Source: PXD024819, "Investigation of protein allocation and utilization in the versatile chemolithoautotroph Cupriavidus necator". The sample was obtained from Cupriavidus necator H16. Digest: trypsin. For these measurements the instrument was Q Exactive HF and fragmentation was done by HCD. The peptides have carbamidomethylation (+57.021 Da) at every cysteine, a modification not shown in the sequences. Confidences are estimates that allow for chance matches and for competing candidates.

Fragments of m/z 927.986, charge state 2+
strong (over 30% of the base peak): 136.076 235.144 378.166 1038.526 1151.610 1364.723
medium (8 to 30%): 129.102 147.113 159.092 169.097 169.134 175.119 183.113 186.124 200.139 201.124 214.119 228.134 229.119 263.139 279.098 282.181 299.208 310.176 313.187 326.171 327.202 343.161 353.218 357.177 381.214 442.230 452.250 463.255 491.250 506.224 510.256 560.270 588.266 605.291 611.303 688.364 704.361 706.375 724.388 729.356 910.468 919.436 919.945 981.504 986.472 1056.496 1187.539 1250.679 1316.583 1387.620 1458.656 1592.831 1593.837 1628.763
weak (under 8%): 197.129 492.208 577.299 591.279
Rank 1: VYDINVLGAWLTEAYK (very high)
Explained intensity: 76% | Bond coverage: 14 of 15 | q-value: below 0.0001 | From protein: ABC transporter substrate-binding protein (ttg2D, Q0K680) | Residues: 163-178 | Organism: Cupriavidus necator
Ion assignments: [(1038.526, "y9"), (378.166, "b3"), (1151.610, "y10"), (1364.723, "y12"), (235.144, "a2"), (136.076, "immonium Y"), (910.468, "y7"), (214.119, "internal NV"), (611.303, "y5"), (263.139, "b2"), (327.202, "internal INV"), (605.291, "b5"), (381.214, "y3"), (442.230, "internal DINV"), (704.361, "b6"), (1250.679, "y11"), (228.134, "internal IN"), (201.124, "internal DI-CO"), (343.161, "internal DIN"), (981.504, "y8"), (724.388, "y6"), (200.139, "internal IN-CO"), (588.266, "b5-NH3"), (1593.837, "y14 isotope"), (463.255, "a4"), (510.256, "y4"), (1592.831, "y14"), (706.375, "y6-H2O"), (147.113, "y1"), (310.176, "y2"), (229.119, "internal DI"), (279.098, "internal YD"), (129.102, "y1-H2O"), (506.224, "internal YDIN"), (491.250, "b4"), (159.092, "immonium W"), (186.124, "internal NV-CO"), (577.299, "a5")]